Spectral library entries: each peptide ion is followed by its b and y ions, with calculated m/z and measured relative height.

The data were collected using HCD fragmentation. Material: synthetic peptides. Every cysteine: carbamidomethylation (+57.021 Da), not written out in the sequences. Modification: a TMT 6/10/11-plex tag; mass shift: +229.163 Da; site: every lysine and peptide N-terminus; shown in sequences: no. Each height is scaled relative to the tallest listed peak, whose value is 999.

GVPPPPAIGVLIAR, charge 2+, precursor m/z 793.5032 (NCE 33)
175.119 = 30 [y1] | 287.192 = 160 [b1] | 386.260 = 999 [b2] | 455.298 = 30 [y9^2] | 483.313 = 50 [b3] | 503.824 = 160 [y10^2] | 552.350 = 120 [y11^2] | 600.877 = 310 [y12^2] | 628.414 = 10 [y6] | 909.588 = 20 [y9]
1006.641 = 40 [y10] | 1103.693 = 50 [y11] | 1200.746 = 290 [y12]

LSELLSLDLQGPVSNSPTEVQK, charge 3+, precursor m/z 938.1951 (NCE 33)
343.254 = 75 [b1] | 376.276 = 350 [y1] | 465.777 = 325 [y6^2] | 504.334 = 475 [y2] | 509.293 = 125 [y7^2] | 559.329 = 125 [b3] | 603.403 = 300 [y3] | 609.830 = 50 [y9^2] | 672.413 = 300 [b4] | 707.891 = 225 [y11^2]
732.445 = 125 [y4] | 736.401 = 225 [y12^2] | 785.497 = 524 [b5] | 833.493 = 100 [y5] | 872.529 = 275 [b6] | 930.546 = 999 [y6] | 985.613 = 125 [b7] | 1017.578 = 375 [y7] | 1100.640 = 674 [b8] | 1131.621 = 250 [y8]
1213.724 = 275 [b9] | 1218.653 = 250 [y9] | 1317.721 = 25 [y10] | 1341.783 = 325 [b10] | 1398.804 = 175 [b11] | 1414.774 = 125 [y11] | 1471.795 = 150 [y12] | 1594.925 = 50 [b13]

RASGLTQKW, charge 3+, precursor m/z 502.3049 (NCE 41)
193.639 = 140 [b1^2] | 205.097 = 170 [y1] | 301.185 = 370 [b4^2] | 357.727 = 90 [b5^2] | 386.271 = 270 [b1] | 408.250 = 190 [b6^2] | 472.280 = 220 [b7^2] | 481.287 = 130 [y6^2] | 544.340 = 90 [b3] | 562.355 = 999 [y2]
601.362 = 390 [b4] | 690.414 = 440 [y3] | 714.446 = 250 [b5] | 791.461 = 460 [y4] | 815.494 = 260 [b6] | 943.552 = 420 [b7] | 961.567 = 390 [y6] | 1119.636 = 90 [y8]

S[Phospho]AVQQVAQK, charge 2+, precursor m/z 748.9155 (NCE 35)
376.276 = 769 [y1] | 397.169 = 370 [b1] | 468.206 = 70 [b2] | 504.334 = 529 [y2] | 567.274 = 300 [b3] | 575.371 = 999 [y3] | 674.440 = 490 [y4] | 695.333 = 190 [b4] | 802.498 = 320 [y5] | 823.391 = 130 [b5]
922.460 = 110 [b6] | 930.557 = 420 [y6] | 993.497 = 70 [b7] | 1029.625 = 170 [y7] | 1100.662 = 210 [y8] | 1121.555 = 40 [b8]

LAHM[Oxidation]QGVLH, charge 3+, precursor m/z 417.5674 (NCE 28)
156.077 = 999 [y1] | 269.161 = 170 [y2] | 276.179 = 539 [b3^2] | 343.254 = 70 [b1] | 349.696 = 200 [b4^2] | 350.676 = 40 [y6^2] | 368.229 = 50 [y3] | 413.726 = 150 [b5^2] | 414.291 = 539 [b2] | 425.251 = 200 [y4]
442.237 = 410 [b6^2] | 491.771 = 370 [b7^2] | 548.313 = 70 [b8^2] | 551.350 = 330 [b3] | 553.309 = 70 [y5] | 698.386 = 30 [b4] | 700.345 = 60 [y6] | 982.534 = 10 [b7]

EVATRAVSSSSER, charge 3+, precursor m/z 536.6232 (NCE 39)
175.119 = 999 [y1] | 304.162 = 40 [y2] | 359.213 = 220 [b1] | 391.194 = 50 [y3] | 393.737 = 330 [b5^2] | 429.256 = 80 [b6^2] | 458.281 = 230 [b2] | 478.226 = 100 [y4] | 478.790 = 60 [b7^2] | 489.752 = 20 [y9^2]
529.318 = 390 [b3] | 540.276 = 20 [y10^2] | 565.258 = 240 [y5] | 565.822 = 100 [b9^2] | 575.794 = 50 [y11^2] | 609.338 = 190 [b10^2] | 625.328 = 190 [y12^2] | 630.366 = 150 [b4] | 652.290 = 629 [y6] | 652.854 = 170 [b11^2]
717.375 = 430 [b12^2] | 751.358 = 190 [y7] | 822.395 = 290 [y8]